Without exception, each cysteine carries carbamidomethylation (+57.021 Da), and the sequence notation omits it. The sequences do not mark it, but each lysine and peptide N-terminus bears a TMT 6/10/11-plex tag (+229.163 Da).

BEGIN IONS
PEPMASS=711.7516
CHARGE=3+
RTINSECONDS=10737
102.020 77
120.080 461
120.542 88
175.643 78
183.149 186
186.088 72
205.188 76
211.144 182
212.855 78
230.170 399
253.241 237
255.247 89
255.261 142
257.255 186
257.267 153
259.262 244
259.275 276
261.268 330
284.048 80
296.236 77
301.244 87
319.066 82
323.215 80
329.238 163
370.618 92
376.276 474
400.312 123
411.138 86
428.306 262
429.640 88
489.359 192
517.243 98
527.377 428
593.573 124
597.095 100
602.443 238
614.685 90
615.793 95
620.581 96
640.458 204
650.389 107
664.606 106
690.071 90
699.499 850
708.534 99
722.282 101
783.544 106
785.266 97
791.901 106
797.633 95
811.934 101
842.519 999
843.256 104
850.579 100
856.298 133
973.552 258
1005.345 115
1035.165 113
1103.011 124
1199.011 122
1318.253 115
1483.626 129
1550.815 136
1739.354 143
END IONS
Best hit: VVVISDMFEGQPLIK
Chance of being right: 99%
Chemical formula: C93[13C]8H167N19[15N]2O26S
Theoretical neutral mass: 2132.2321 Da
Intensity explained: 50%
Backbone bonds with an ion: 10 of 14
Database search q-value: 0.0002
From protein: BolA protein (MGAL_10B017444, A0A8B6HJ40)
Position in protein: 69-83
Observed mass: 2132.233 Da
Fragment annotation: immonium F 120.080 | int. PL-CO 183.149 | int. GQ 186.088 | int. PL 211.144 | whole tag 230.170 | a1 301.244 | b1 329.238 | y1 376.276 | a2 400.312 | b2 428.306 | y2 489.359 | b3 527.377 | y3 602.443 | b4 640.458 | y4 699.499 | b6 842.519 | b7 973.552

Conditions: The sample comes from Mytilus galloprovincialis. Conditions of this sample: material: oocytes; multiplexed conditions: seawater control, DMSO 1.5 M, ethylene glycol 1.5 M, each cryoprotectant with flash freezing or monitored slow freezing; fraction: 6. Proteins were cut into peptides with trypsin. The spectra were recorded on LTQ Orbitrap Elite.